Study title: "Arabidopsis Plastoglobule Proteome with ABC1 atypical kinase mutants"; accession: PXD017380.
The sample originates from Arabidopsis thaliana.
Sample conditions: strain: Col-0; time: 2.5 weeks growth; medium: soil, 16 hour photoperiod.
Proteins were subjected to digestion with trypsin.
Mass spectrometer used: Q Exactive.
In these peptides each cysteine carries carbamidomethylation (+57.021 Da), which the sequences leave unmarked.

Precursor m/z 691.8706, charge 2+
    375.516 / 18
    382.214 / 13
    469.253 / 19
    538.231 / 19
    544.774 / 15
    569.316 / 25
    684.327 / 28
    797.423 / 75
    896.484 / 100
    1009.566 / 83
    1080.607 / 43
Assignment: GSSAALVLDGHDLK
Estimated confidence: high
Molecular formula: C59H99N17O21
Calculated mass: 1381.7201 Da
Precursor error: +4.7 ppm
Intensity explained: 75%
Backbone bonds with an ion: 5 of 13
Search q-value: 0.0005
Precursor neutral mass: 1381.727 Da
Annotated peaks:
684.327,y_6
797.423,y_7
896.484,y_8
1009.566,y_9
1080.607,y_10